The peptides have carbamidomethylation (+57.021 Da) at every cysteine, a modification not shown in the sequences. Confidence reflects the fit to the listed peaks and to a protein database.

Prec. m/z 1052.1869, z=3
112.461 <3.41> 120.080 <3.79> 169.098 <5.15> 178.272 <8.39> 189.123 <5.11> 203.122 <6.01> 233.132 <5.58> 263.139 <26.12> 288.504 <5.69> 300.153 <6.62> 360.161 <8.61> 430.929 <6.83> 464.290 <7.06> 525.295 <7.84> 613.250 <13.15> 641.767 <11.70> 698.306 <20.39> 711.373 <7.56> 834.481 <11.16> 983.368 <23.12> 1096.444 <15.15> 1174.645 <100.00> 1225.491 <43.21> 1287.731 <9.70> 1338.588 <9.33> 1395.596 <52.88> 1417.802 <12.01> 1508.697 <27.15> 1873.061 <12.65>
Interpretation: NEGHDISDDIELGIMVEIPATAALADVFAK, 0.90
Mods: none | Monoisotopic mass: 3153.5540 Da | Share of listed intensity explained: 75% | Bonds covered: 10 of 29 | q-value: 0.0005
Annotated peaks:
112.461 <3.41>(unknown) 120.080 <3.79>(immonium F) 169.098 <5.15>(internal-PA) 178.272 <8.39>(unknown) 189.123 <5.11>(unknown) 203.122 <6.01>(unknown) 233.132 <5.58>(unknown) 263.139 <26.12>(unknown) 288.504 <5.69>(unknown) 300.153 <6.62>(internal-ELG) 360.161 <8.61>(internal-MVE) 430.929 <6.83>(unknown) 464.290 <7.06>(y4) 525.295 <7.84>(unknown) 613.250 <13.15>(b11²⁺) 641.767 <11.70>(unknown) 698.306 <20.39>(b13²⁺) 711.373 <7.56>(unknown) 834.481 <11.16>(y8) 983.368 <23.12>(b9) 1096.444 <15.15>(b10) 1174.645 <100.00>(y12) 1225.491 <43.21>(b11) 1287.731 <9.70>(y13) 1338.588 <9.33>(b12) 1395.596 <52.88>(b13) 1417.802 <12.01>(unknown) 1508.697 <27.15>(b14) 1873.061 <12.65>(unknown)

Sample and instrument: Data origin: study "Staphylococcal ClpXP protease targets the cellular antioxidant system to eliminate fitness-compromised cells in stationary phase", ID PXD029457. This sample is of Staphylococcus aureus origin. Digestion was done with trypsin. The instrument in this experiment was Orbitrap Fusion Lumos.